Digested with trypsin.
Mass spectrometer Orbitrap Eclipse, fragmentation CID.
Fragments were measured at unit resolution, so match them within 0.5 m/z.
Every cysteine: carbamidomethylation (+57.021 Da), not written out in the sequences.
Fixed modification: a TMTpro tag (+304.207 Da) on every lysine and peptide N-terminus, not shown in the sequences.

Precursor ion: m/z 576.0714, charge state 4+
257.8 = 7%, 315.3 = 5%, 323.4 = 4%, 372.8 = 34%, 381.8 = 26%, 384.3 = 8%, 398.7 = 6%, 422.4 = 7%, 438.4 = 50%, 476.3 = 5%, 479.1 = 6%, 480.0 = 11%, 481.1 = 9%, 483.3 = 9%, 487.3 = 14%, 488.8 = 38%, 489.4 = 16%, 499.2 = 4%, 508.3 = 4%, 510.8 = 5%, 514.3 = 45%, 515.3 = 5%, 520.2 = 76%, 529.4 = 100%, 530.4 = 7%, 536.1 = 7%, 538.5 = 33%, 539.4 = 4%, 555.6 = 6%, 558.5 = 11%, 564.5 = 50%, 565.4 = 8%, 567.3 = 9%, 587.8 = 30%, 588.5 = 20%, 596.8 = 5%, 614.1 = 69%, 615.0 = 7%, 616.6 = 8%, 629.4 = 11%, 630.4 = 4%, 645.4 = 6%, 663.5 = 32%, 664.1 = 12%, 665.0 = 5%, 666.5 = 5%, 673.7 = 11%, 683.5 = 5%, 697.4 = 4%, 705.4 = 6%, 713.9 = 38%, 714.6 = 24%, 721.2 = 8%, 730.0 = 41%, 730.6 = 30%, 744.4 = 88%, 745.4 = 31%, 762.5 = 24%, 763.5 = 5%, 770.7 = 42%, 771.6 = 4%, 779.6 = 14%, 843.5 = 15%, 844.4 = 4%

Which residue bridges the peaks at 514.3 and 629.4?
The observed gap, 115.1, agrees with the residue mass of aspartate (D), 115.0.

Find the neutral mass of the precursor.
With 1.00728 as the proton mass, (m/z − 1.00728) × 4 = 2300.256 Da.

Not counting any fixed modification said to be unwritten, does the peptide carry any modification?
No modifications to list.

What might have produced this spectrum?
1. AGETVITVVGNLVDDPELR [99%]

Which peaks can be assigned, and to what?
744.4	y6
614.1	y11²⁺
564.5	y10²⁺
514.3	y4
770.7	y14²⁺
730.0	b12²⁺
713.9	y13²⁺
663.5	b4 or y12²⁺
745.4	y6 isotope
587.8	b9²⁺
762.5	b5
843.5	y7
779.6	b13²⁺
629.4	y5
673.7	b11²⁺
721.2	b12-H2O²⁺
616.6	b10²⁺
536.1	y9²⁺
645.4	b4-H2O
515.3	y4 isotope
763.5	b5 isotope
844.4	y7 isotope
630.4	y5 isotope

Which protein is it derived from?
Single-stranded DNA-binding protein (DEJ47_18960, A0A5P2BCL4), residues 2 to 20 (shared; other genes: 4).